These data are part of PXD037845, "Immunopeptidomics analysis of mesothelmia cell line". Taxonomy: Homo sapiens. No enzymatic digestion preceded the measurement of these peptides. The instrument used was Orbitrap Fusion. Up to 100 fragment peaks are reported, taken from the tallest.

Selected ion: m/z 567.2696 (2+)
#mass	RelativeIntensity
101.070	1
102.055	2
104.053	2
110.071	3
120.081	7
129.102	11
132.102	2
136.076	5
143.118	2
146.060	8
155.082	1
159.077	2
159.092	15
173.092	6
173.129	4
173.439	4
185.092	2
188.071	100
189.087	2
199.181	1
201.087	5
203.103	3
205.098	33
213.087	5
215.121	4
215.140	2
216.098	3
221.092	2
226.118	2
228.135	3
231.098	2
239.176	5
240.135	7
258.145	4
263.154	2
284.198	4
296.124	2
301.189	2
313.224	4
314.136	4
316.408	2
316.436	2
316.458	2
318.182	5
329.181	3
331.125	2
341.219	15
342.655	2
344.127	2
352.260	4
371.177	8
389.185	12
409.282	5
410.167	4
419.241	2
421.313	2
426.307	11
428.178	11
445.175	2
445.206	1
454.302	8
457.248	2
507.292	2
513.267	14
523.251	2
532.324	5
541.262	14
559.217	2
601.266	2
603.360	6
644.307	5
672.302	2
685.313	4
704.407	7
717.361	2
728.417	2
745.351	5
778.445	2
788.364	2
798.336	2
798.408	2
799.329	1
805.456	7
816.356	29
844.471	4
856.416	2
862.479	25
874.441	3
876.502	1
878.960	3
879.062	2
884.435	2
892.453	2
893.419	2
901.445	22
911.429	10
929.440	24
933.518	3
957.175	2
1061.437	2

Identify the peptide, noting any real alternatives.
1. KEMPDTGGLW - 99%

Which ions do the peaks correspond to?
m/z 205.098: y1
m/z 816.356: b8
m/z 929.440: b9
m/z 901.445: a9
m/z 159.092: imm. W
m/z 541.262: internal PDTGGL
m/z 389.185: b3
m/z 428.178: internal PDTGG
m/z 911.429: b9-H2O
m/z 371.177: b3-H2O
m/z 240.135: b2-H2O
m/z 745.351: y7
m/z 318.182: y2
m/z 258.145: b2
m/z 314.136: internal PDT
m/z 216.098: internal TGG
m/z 228.135: internal GGL
m/z 329.181: internal TGGL
m/z 601.266: b5
m/z 445.175: internal MPDT
m/z 102.055: imm. E
m/z 344.127: internal MPD
m/z 342.655: b6-H2O^2+
m/z 788.364: a8
m/z 104.053: imm. M
m/z 296.124: internal PDT-H2O
m/z 331.125: internal DTGG
m/z 799.329: b8-NH3

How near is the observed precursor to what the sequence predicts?
m/z (calc) = 567.2684; error = +2.1 ppm.

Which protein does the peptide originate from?
Uncharacterized protein KIAA1671 (KIAA1671, Q9BY89), residues 1251 to 1260.